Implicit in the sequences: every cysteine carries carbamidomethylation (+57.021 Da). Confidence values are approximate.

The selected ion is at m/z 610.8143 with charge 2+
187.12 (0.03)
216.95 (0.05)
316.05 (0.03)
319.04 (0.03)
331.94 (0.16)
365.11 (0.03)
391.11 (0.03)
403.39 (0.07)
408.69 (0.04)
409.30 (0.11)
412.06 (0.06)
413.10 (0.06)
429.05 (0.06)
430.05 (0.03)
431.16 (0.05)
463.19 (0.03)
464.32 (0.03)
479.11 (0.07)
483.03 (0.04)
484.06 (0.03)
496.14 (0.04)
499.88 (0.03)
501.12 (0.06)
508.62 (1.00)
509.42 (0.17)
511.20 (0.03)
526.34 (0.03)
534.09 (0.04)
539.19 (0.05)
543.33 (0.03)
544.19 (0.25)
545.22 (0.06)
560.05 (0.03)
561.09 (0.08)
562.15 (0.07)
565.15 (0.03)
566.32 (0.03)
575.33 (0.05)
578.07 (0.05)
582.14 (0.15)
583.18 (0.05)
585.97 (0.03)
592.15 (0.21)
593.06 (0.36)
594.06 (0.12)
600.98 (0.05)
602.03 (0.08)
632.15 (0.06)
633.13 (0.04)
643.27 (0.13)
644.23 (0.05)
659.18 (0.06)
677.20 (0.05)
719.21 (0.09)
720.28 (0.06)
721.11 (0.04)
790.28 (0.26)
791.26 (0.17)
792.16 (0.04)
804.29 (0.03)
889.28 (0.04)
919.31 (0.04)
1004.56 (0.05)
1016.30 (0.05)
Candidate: SEDVFVPKGDK (near certain)
PTMs: none
Molecular formula: C54H85N13O19
Calculated monoisotopic mass: 1219.6085 Da
Error: +4.6 ppm
Backbone bonds with an ion: 6 of 10
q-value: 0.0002
Protein match: UPF0313 protein YgiQ (ygiQ, Q8XBS7)
Taxon: Escherichia coli
Neutral mass: 1219.614 Da
Residues the ladder does not order: S1-E2, P7-K8, G9-K11
Annotated peaks:
ion	m/z
y7	790.28
y5	544.19
y7 13C	791.26
b3	331.94
y6	643.27
b6-H2O	659.18
y5 13C	545.22
y4-H2O	429.05
b6	677.20
b2	216.95
y6 13C	644.23
b4	431.16
b5	578.07
y9	1004.56
y8	889.28
b5-H2O	560.05
y3	319.04

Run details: This one is from Escherichia coli. Recorded for this sample: material: cells. Protease for the digest: trypsin. The spectra come from LTQ Orbitrap Elite, and fragmentation was by CID. Low-resolution MS/MS; allow 0.5 m/z on fragment masses.